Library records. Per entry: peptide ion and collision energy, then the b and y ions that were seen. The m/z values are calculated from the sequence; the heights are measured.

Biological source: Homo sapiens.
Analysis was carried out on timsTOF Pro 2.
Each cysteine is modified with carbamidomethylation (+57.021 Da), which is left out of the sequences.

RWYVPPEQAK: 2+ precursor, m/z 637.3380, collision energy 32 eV
```text
346.2085=93 [y3]
506.2510=93 [b3]
605.3195=75 [b4]
669.3566=100 [y6]
799.4250=58 [b6]
928.4676=66 [b7]
1127.5632=49 [b9]
```

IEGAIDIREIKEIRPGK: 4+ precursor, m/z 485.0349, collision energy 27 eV
```text
285.6897=17 [y5 2+]
350.2110=21 [y6 2+]
371.1925=22 [b4]
457.2881=12 [y4]
535.3218=19 [y9 2+]
570.3722=25 [y5]
613.3724=17 [y10 2+]
669.9144=32 [y11 2+]
699.4148=18 [y6]
727.4279=100 [y12 2+]
783.9699=21 [y13 2+]
819.4885=9 [y14 2+]
827.5098=18 [y7]
847.9992=12 [y15 2+]
868.4887=11 [b8]
```

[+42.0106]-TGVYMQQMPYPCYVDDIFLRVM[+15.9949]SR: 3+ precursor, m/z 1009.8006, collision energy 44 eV
```text
409.1864=35 [y3]
463.2187=48 [b4]
508.2548=41 [y4]
664.3559=40 [y5]
722.3178=42 [b6]
1260.5735=44 [b20 2+]
1310.1077=100 [b21 2+]
```

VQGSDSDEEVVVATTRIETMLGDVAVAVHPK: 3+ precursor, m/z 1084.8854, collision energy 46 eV
```text
228.1343=100 [b2]
487.2147=10 [b5]
721.4355=73 [y7]
893.9445=61 [b17 2+]
919.0037=54 [y17 2+]
947.3589=55 [b9]
992.5524=57 [y10]
1005.0460=54 [y19 2+]
1054.5802=73 [y20 2+]
1074.5099=57 [b20 2+]
1104.1145=70 [y21 2+]
1145.4957=20 [b11]
1236.6769=56 [y12]
1266.6104=69 [b24 2+]
1282.6913=83 [y24 2+]
1436.7158=90 [b28 2+]
1513.2610=76 [y29 2+]
```

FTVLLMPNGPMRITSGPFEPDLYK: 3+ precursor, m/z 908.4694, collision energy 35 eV
```text
310.1761=25 [y2]
348.1918=29 [b3]
423.2602=24 [y3]
461.2758=44 [b4]
533.2662=35 [y9 2+]
574.3599=41 [b5]
635.3399=22 [y5]
705.4004=86 [b6]
735.9016=23 [b13 2+]
786.4255=21 [b14 2+]
802.4532=13 [b7]
827.4189=37 [y14 2+]
829.9415=33 [b15 2+]
875.9453=26 [y15 2+]
904.4560=33 [y16 2+]
906.9786=30 [b17 2+]
911.4509=19 [y7]
916.4961=21 [b8]
961.4775=13 [y17 2+]
973.5176=7 [b9]
1008.5037=15 [y8]
1010.0038=100 [y18 2+]
1065.5251=19 [y9]
1075.5240=41 [y19 2+]
1132.0662=43 [y20 2+]
1152.5571=28 [y10]
1188.6082=33 [y21 2+]
1238.1423=17 [y22 2+]
1289.1477=19 [b23 2+]
1366.6890=17 [y12]
```

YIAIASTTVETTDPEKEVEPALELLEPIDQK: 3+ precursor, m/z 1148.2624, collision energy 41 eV
```text
390.1983=100 [y3]
461.2758=51 [b4]
532.3130=53 [b5]
600.3351=97 [y5]
683.3848=76 [y12 2+]
729.3777=100 [y6]
747.9061=58 [y13 2+]
797.4404=52 [y14 2+]
842.4618=86 [y7]
920.5088=64 [b9]
955.5459=46 [y8]
974.9911=64 [b18 2+]
1039.5125=44 [b19 2+]
1049.5514=37 [b10]
1084.5885=15 [y9]
1123.5574=64 [b21 2+]
1150.5990=58 [b11]
1180.0994=69 [b22 2+]
1197.6179=75 [y21 2+]
1251.6467=17 [b12]
1262.1393=75 [y22 2+]
1301.1627=48 [b24 2+]
1357.7047=75 [b25 2+]
1365.7625=81 [y12]
1366.6737=16 [b13]
1412.7212=48 [y25 2+]
1422.2261=6 [b26 2+]
1456.2372=53 [y26 2+]
1494.8051=24 [y13]
1527.2944=34 [b28 2+]
```

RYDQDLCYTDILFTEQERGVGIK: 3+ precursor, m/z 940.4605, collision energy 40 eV
```text
317.2183=41 [y3]
435.1987=43 [b3]
629.4093=70 [y6]
665.7720=96 [b10 2+]
678.2842=70 [b5]
722.3141=94 [b11 2+]
778.8561=54 [b12 2+]
886.5105=31 [y8]
951.3989=38 [b7]
967.4355=62 [b15 2+]
1071.5486=83 [y18 2+]
1095.9861=69 [b17 2+]
1116.6007=22 [y10]
1193.0914=100 [y20 2+]
1250.6049=67 [y21 2+]
1263.6692=31 [y11]
1337.1343=42 [b22 2+]
1376.7533=17 [y12]
1443.6208=9 [b11]
1556.7050=7 [b12]
```

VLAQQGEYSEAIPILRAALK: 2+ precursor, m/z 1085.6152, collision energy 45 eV
```text
597.3355=41 [b6]
726.3781=38 [b7]
881.5931=100 [y8]
1065.7142=39 [y10]
1105.5160=30 [b10]
1176.5531=41 [b11]
1289.6372=13 [b12]
```

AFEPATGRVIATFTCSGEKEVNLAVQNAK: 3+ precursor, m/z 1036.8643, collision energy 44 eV
```text
332.1928=79 [y3]
559.3198=69 [y5]
700.3806=77 [y13 2+]
731.8881=92 [b14 2+]
857.4839=93 [y8]
956.5524=100 [y9]
1042.5680=50 [b10]
1085.5950=47 [y10]
1126.5544=84 [b21 2+]
1462.7689=66 [b14]
```

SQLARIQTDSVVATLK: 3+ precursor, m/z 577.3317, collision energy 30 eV
```text
216.0979=32 [b2]
260.1969=13 [y2]
361.2445=16 [y3]
400.2191=4 [b4]
432.2816=11 [y4]
507.2724=25 [b9 2+]
531.2955=20 [y10 2+]
531.3501=22 [y5]
556.3202=5 [b5]
630.4185=30 [y6]
665.8881=28 [y12 2+]
669.4042=17 [b6]
685.3754=24 [b13 2+]
701.4066=49 [y13 2+]
717.4505=29 [y7]
757.9487=100 [y14 2+]
797.4628=20 [b7]
821.9780=17 [y15 2+]
832.4775=17 [y8]
933.5251=19 [y9]
1061.5837=14 [y10]
1100.5695=8 [b10]
```

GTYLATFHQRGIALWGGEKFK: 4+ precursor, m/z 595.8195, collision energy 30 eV
```text
276.1630=40 [y4 2+]
294.1812=46 [y2]
304.6738=78 [y5 2+]
422.2762=35 [y3]
426.2242=79 [y7 2+]
435.2238=69 [b4]
506.2609=66 [b5]
518.2847=65 [y9 2+]
551.3188=39 [y4]
607.3086=38 [b6]
608.3402=48 [y5]
616.8122=80 [b11 2+]
665.3617=52 [y6]
673.3542=72 [b12 2+]
708.8727=79 [b13 2+]
765.4148=39 [b14 2+]
813.9468=61 [y14 2+]
851.4410=73 [y7]
887.4810=50 [y15 2+]
915.4760=33 [b17 2+]
938.0048=66 [y16 2+]
964.5251=43 [y8]
973.5234=52 [y17 2+]
1030.0654=70 [y18 2+]
1035.5621=100 [y9]
1205.6677=37 [y11]
1416.7383=45 [b13]
```